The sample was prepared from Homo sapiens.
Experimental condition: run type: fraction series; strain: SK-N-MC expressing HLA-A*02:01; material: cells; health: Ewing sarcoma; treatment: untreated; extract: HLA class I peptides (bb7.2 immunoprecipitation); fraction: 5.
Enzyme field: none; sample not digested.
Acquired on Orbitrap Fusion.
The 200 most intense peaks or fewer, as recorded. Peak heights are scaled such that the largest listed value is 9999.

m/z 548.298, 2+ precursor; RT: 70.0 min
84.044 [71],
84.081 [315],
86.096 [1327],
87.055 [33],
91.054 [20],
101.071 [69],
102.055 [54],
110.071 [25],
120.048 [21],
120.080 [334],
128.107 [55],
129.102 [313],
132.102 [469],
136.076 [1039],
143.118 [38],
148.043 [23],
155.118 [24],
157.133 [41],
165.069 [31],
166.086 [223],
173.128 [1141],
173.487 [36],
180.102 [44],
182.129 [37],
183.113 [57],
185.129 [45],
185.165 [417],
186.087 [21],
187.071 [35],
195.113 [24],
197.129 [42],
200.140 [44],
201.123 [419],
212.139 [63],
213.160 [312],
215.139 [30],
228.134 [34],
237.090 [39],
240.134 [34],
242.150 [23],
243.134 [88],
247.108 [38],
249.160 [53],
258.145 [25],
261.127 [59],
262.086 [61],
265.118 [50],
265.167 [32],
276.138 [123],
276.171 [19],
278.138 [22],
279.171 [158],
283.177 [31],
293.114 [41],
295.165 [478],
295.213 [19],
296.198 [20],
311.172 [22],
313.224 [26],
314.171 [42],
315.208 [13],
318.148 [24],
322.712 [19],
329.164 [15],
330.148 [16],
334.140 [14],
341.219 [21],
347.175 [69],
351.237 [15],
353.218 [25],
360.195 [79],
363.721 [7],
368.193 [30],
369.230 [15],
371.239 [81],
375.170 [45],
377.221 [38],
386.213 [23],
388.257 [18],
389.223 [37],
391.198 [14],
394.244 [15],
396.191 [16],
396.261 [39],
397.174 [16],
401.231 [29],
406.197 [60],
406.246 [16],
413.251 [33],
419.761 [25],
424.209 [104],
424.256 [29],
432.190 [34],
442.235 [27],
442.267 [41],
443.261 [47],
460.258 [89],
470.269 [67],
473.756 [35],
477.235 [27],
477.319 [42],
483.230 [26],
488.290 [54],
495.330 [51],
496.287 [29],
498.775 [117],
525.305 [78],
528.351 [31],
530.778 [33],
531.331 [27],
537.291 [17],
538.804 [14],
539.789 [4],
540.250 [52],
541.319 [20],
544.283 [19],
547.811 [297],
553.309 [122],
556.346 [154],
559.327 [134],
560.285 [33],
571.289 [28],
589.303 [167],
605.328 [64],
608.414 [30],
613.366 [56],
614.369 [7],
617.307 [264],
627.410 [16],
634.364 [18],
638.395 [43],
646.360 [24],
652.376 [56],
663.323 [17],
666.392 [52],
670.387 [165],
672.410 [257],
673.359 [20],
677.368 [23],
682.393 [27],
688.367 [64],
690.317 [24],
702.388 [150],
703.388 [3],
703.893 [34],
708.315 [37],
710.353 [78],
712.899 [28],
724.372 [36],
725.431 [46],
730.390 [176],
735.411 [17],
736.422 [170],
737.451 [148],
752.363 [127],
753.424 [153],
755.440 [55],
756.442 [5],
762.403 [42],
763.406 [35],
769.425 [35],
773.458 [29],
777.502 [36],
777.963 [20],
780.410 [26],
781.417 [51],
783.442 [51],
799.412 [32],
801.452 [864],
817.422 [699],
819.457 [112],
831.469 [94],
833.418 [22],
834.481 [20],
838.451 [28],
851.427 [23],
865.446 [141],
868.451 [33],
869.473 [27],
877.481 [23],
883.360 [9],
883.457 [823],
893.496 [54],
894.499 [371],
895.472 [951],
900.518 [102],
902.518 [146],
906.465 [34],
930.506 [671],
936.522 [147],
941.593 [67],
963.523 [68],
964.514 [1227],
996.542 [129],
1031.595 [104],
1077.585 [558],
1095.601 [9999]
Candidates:
  SIGKGLGGM(ox)LF, secure
PTMs: oxidation on M9
Chemical formula: C49H82N12O14S
Matched intensity: 24%
Cleavages seen: 9 of 10
From protein: Phospholipase DDHD1 (DDHD1, Q8NEL9)
Taxon: Homo sapiens
Observed mass: 1094.581 Da
Marked peaks: y1 166.086, y2 279.171, y4 483.230, y5 540.250, y7 710.353, y8 838.451, y9 895.472, b2 201.123, b3 258.145, b5 443.261, b6 556.346, b7 613.366, b8 670.387, b9 817.422, b10 930.506, y7-CH4SO 646.360, y9-CH4SO 831.469, b2-H2O 183.113, b3-H2O 240.134, b8-H2O 652.376, b9-CH4SO 753.424, b9-H2O 799.412, a2 173.128, a6 528.351, a10 902.518, precursor-NH3^2 539.789, internal-GLG 228.134, internal-GGM(ox) 262.086, internal-GM(ox)L 318.148, internal-LGGM(ox) 375.170, immonium K-NH3 84.081, immonium L/I 86.096, immonium F 120.080, b7+i 614.369